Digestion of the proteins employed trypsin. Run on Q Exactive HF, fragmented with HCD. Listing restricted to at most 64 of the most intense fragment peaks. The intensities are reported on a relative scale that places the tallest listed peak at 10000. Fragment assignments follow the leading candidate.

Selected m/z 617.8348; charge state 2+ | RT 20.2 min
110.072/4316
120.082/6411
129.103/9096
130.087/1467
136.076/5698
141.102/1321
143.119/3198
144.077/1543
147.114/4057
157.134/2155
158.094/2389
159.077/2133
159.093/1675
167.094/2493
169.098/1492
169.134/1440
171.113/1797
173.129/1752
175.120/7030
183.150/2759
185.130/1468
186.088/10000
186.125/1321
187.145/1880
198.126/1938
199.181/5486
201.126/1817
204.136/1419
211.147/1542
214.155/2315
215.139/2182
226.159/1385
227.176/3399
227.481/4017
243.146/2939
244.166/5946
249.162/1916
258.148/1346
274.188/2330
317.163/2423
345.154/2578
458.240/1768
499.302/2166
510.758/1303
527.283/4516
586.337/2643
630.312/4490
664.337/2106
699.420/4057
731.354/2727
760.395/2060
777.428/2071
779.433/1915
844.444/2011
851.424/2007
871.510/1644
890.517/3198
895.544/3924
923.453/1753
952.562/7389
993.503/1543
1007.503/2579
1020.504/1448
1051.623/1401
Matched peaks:
ion	m/z
y1+ +K	147.114
y2+ +P	244.166
y5+ +PDA	527.283
y6+ +H	664.337
y7+ +L	777.428
y8+ +L	890.517
b1+ +[Carbamidomethyl]-T	159.077
b2+ +W	345.154
b3+ +L	458.240
y1-H2O+	129.103
y1-NH3+	130.087
y7-NH3+	760.395
a2+	317.163
imm H	110.072
imm W	159.093
Assignment: [Carbamidomethyl]-TWLLHPDAPK
Estimated probability: 85%
Monoisotopic mass: 1233.6506 Da
Explained intensity: 27%
Bonds covered: 7 of 9
Precursor neutral mass: 1233.655 Da